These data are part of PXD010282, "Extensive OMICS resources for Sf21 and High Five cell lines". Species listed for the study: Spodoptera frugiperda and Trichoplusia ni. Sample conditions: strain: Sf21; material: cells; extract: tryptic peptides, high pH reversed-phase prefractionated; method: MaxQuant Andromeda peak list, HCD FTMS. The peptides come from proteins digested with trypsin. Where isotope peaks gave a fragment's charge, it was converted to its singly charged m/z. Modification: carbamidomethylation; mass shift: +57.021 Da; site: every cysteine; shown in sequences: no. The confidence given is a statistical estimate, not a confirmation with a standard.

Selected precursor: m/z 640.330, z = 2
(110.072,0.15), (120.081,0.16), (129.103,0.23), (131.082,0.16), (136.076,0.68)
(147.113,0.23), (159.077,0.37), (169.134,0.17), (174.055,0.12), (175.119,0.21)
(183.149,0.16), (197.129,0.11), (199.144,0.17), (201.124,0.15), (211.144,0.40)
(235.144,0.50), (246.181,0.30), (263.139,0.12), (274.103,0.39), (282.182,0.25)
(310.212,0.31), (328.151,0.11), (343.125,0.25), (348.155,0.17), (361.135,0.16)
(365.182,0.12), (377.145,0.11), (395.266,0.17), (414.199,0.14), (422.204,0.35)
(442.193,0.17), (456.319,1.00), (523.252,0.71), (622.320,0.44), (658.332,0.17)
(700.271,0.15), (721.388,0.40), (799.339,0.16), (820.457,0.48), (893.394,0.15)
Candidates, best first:
* TGDSVVVVTGW[Dioxidation]K [fairly confident]
Modified residues: dioxidation on W11 | Explained intensity: 47% | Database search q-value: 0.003 | Protein match: Pyruvate kinase (LOC118281561, A0A2H1V6Z8) | Species: Spodoptera frugiperda | Measured neutral mass: 1278.645 Da | Order not shown by the fragments: T1-G2
Fragment assignments: 147.113: y1 +K, 365.182: y2 +W[Dioxidation], 422.204: y3 +G, 523.252: y4 +T, 622.320: y5 +V, 721.388: y6 +V, 820.457: y7 +V, 159.077: b2 +TG, 274.103: b3 +D, 361.135: b4 +S, 129.103: y1-H2O, 348.155: y2-NH3, 343.125: b4-H2O, 442.193: b5-H2O, 131.082: a2, 199.144: int VV, 201.124: int VT, 377.145: int TGW[Dioxidation]